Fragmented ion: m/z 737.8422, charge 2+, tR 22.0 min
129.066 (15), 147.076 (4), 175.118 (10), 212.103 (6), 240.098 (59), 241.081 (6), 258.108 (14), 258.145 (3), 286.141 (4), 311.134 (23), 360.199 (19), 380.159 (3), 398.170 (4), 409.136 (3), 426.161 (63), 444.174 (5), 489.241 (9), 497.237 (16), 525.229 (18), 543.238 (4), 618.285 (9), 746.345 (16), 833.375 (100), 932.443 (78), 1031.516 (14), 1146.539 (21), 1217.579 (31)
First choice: EQADVVSQEEGQR (99%)
Modified residues: none; Molecular formula: C58H95N19O26; Monoisotopic mass: 1473.6696 Da; Mass error: +0.2 ppm; Intensity explained: 90%; Neutral mass: 1473.670 Da
Labelled peaks: y1 at 175.118; b2-H2O at 240.098; b2-NH3 at 241.081; b2 at 258.108; internal-ADV at 286.141; b3-H2O at 311.134; y3 at 360.199; b4-H2O at 426.161; b4 at 444.174; y4 at 489.241; b5-H2O at 525.229; b5 at 543.238; y5 at 618.285; y6 at 746.345; y7 at 833.375; y8 at 932.443; y9 at 1031.516; y10 at 1146.539; y11 at 1217.579

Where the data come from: Proteins were cut into peptides with trypsin. MS/MS acquired on Q Exactive Plus.